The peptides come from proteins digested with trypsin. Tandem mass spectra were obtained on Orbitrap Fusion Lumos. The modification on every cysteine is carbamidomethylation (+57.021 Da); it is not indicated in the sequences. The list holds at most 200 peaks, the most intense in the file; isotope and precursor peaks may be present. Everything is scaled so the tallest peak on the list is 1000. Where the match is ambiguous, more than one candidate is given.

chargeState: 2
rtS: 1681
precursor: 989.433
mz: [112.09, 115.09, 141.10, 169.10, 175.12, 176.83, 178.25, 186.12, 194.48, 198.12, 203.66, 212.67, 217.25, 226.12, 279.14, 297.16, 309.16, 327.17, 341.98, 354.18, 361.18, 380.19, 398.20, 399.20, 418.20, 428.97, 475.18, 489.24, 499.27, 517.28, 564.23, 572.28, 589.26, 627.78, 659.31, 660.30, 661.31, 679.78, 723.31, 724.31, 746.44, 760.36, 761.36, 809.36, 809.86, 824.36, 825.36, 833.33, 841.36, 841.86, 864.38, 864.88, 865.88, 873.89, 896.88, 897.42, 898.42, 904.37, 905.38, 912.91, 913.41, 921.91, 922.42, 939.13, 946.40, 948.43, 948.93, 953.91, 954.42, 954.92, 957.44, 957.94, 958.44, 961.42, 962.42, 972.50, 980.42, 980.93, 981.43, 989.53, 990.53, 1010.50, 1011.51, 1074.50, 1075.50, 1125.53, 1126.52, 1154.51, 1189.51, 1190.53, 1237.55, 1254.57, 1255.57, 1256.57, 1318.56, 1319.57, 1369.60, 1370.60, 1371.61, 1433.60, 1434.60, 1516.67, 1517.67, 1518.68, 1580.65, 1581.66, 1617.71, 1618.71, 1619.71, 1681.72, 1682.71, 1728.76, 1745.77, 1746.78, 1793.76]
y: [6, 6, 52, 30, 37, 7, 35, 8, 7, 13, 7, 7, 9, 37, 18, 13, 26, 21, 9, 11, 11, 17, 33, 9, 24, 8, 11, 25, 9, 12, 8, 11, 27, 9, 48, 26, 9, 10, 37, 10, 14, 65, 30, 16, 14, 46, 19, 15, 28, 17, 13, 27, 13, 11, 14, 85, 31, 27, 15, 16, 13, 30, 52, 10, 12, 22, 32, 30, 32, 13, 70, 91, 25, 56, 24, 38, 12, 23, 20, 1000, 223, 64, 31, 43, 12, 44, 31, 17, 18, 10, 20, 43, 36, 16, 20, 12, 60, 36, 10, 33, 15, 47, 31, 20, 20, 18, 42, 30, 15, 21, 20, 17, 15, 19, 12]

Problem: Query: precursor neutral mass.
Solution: (m/z − 1.00728) × 2 = 1976.851 Da.

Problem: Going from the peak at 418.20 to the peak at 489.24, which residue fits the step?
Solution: Observed 71.04, residue mass 71.04, matched to alanine (A).

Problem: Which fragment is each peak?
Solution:
mz,ion
175.12,y_1 +R
361.18,y_3 +GE
418.20,y_4 +G
489.24,y_5 +A
723.31,y_7 +SM(ox)
824.36,y_8 +T
961.42,y_9 +H
1074.50,y_10 +L
1189.51,y_11 +D
1318.56,y_12 +E
1433.60,y_13 +D
1580.65,y_14 +F
1681.72,y_15 +T
841.36,y_15++
953.91,y_17++ +PQ
169.10,b_2 +AP
297.16,b_3 +Q
398.20,b_4 +T
660.30,b_6 +FD
904.37,b_8 +ED
1154.51,b_10 +LH
572.28,y_6-CH4SO
659.31,y_7-CH4SO
760.36,y_8-CH4SO
897.42,y_9-CH4SO
1010.50,y_10-CH4SO
1125.53,y_11-CH4SO
1254.57,y_12-CH4SO
1369.60,y_13-CH4SO
1516.67,y_14-CH4SO
1617.71,y_15-CH4SO
809.36,y_15-CH4SO++
1745.77,y_16-CH4SO
896.88,y_16-NH3++
921.91,y_17-CH4SO++
279.14,b_3-H2O
380.19,b_4-H2O
1237.55,b_11-H2O
141.10,a_2
1126.52,a_10
957.44,parent-CH4SO++
980.42,parent-H2O++
980.93,parent-NH3++
309.16,int PQT-H2O
327.17,int PQT
589.26,int PQTFD
112.09,Imm-R-NH3
399.20,b_4 iso1
661.31,b_6 iso1
724.31,y_7 iso1
761.36,y_8-CH4SO iso1
809.86,y_15-CH4SO++ iso1
825.36,y_8 iso1
841.86,y_15++ iso1
898.42,y_9-CH4SO iso1
922.42,y_17-CH4SO++ iso1
954.42,y_17++ iso1
954.92,y_17++ iso2
957.94,parent-CH4SO++ iso1
958.44,parent-CH4SO++ iso2
962.42,y_9 iso1
981.43,parent-NH3++ iso1
1011.51,y_10-CH4SO iso1
1075.50,y_10 iso1
1255.57,y_12-CH4SO iso1
1256.57,y_12-CH4SO iso2
1319.57,y_12 iso1
1370.60,y_13-CH4SO iso1
1371.61,y_13-CH4SO iso2
1434.60,y_13 iso1
1517.67,y_14-CH4SO iso1
1518.68,y_14-CH4SO iso2
1581.66,y_14 iso1
1618.71,y_15-CH4SO iso1
1619.71,y_15-CH4SO iso2
1746.78,y_16-CH4SO iso1

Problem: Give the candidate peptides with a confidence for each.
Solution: APQTFDEDLHTSM(ox)AGGER
Confidence in the match: 99%
Other contenders: none

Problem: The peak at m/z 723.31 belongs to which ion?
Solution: For m/z 723.31, the assignment is y_7: the last 7 residues (SMAGGER), charge 1+.

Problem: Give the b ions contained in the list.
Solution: b2, b3, b4, b6, b8 and b10.

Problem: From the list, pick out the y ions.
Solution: y1, y3, y4, y5, y7, y8, y9, y10, y11, y12, y13, y14, y15 and y17.